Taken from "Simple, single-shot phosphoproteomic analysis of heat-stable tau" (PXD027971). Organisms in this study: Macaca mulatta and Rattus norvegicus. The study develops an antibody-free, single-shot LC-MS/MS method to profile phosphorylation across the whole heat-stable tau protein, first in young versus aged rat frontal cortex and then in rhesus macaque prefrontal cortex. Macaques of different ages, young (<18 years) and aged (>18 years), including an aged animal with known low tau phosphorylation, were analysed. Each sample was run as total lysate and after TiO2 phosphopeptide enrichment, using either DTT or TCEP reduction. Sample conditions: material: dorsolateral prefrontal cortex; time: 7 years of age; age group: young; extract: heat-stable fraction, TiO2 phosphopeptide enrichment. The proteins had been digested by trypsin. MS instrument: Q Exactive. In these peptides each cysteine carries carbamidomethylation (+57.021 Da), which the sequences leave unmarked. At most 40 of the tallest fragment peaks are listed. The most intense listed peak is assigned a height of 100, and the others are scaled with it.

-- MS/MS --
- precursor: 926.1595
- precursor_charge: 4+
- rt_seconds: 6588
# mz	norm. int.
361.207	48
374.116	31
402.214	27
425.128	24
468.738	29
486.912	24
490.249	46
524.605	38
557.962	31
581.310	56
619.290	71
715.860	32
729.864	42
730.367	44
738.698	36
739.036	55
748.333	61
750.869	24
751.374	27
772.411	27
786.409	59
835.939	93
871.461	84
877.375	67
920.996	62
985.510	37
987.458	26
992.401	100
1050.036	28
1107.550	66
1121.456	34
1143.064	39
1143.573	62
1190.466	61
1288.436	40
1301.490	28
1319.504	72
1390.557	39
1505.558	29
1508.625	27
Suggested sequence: LKCGSGPVHISGQHLVAVEEDAES[+79.9663]EDEEEEDVK
Probability correct: 99%
Monoisotopic mass: 3700.6088 Da
Precursor mass error: +0.0 ppm
Share of listed intensity explained: 87%
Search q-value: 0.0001
Precursor neutral mass: 3700.609 Da
Residues whose order the peaks leave open: L1-C3, G4-H9, I10-H14, D31-K33
Explained peaks:
y3: 361.207
y4: 490.249
y5: 619.290
y6: 748.333
y7: 877.375
y8: 992.401
y9: 1121.456
y10: 1288.436
b3: 402.214
b9^2: 468.738
b14^2: 729.864
b14^3: 486.912
b15^2: 786.409
b15^3: 524.605
b16^2: 835.939
b17^2: 871.461
b17^3: 581.310
b18^2: 920.996
b19^2: 985.510
b20^2: 1050.036
b21^2: 1107.550
b21^3: 738.698
b22^2: 1143.064
y10-H3PO4: 1190.466
y11-H3PO4: 1319.504
y12-H3PO4: 1390.557
y13-H3PO4: 1505.558
internal EED: 374.116
b14^2 iso1: 730.367
b21^3 iso1: 739.036
b22^2 iso1: 1143.573